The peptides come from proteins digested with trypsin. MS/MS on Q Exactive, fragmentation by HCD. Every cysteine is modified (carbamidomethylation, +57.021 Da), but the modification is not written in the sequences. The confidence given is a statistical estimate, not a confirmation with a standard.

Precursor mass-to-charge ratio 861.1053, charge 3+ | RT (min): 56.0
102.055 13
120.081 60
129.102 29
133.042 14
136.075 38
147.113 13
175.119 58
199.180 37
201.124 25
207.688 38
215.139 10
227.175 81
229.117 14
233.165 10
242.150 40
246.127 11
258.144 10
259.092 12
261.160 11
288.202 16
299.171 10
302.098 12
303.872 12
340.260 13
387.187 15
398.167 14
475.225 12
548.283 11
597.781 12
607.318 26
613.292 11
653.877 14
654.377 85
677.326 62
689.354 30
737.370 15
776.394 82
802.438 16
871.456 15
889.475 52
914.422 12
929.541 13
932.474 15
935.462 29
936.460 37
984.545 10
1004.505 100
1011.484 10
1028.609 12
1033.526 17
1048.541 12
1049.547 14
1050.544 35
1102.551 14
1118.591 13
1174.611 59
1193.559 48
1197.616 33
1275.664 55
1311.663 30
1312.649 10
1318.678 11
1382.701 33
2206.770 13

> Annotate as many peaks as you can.
mz,ion
175.119,y1
288.202,y2
548.283,y4
677.326,y5
776.394,y6
889.475,y7
1004.505,y8
1174.611,y10
1275.664,y11
242.150,b2
607.318,b5
1033.526,b9
1193.559,b10
387.187,internal TGLD
102.055,Imm-E
133.042,Imm-C(cam)

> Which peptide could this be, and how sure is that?
LQVEHPVTECITGLDLVQ(+0.98)EMIR
Conf.: 0.98
Runners-up: none

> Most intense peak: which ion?
That peak, m/z 1004.505, is y8: the last 8 residues (DLVQEMIR), charge 1+.